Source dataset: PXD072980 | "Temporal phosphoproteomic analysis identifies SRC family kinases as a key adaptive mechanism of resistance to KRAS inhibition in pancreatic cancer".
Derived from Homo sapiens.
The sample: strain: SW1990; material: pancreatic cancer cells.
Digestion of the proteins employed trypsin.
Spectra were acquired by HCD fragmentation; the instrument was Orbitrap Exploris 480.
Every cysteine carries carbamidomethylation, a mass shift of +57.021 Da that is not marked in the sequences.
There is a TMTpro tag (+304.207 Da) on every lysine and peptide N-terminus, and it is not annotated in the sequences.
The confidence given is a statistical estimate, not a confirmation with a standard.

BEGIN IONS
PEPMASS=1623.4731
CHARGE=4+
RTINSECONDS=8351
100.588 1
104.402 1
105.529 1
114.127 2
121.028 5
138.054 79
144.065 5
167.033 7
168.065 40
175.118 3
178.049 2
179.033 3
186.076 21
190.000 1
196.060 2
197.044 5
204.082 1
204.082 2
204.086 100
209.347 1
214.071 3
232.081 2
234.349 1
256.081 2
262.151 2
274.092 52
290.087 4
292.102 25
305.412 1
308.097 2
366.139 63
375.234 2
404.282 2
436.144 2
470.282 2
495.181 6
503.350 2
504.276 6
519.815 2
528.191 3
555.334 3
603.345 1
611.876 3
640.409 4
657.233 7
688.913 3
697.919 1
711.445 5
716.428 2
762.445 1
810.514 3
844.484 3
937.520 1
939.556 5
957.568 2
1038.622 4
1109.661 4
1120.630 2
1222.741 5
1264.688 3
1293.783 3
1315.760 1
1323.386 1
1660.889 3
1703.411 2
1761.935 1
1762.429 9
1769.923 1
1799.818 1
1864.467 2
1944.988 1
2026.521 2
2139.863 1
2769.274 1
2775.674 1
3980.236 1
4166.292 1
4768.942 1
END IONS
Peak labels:
ion	m/z
HexNAc fragment	138.054
HexNAc fragment	144.065
HexNAc-2H2O	168.065
y1	175.118
HexNAc-H2O	186.076
HexNAc	204.086
y2	262.151
NeuAc-H2O	274.092
NeuGc-H2O	290.087
NeuAc	292.102
NeuGc	308.097
HexHexNAc	366.139
y3	375.234
b1	404.282
b6^2	470.282
b2	503.350
y4	504.276
b7^2	519.815
Hex2HexNAc	528.191
b8^2	555.334
y5	603.345
b9^2	611.876
b3	640.409
HexHexNAcNeuAc	657.233
b11-H2O^2	688.913
b11^2	697.919
b4	711.445
y6	716.428
b12-H2O^2	762.445
b5	810.514
y7	844.484
b6	939.556
y8	957.568
b7	1038.622
b8	1109.661
y9	1120.630
b9	1222.741
y11	1264.688
b10	1293.783
Y0^2	1660.889
Y1^2	1762.429
Y3^2	1944.988
Proposed peptide: VVHAVEVALATFNAESN(+3168.09)GSYLQLVEISR at M+2 (confidence 0.90)
Calculated monoisotopic mass: 6487.8641 Da
Bonds covered: 21 of 27
Source protein: Alpha-2-HS-glycoprotein (AHSG, P12763)
Organism: Bos taurus
Precursor neutral mass: 6489.863 Da (M+2 peak)
Order taken from the database: F12-N17, G18-S19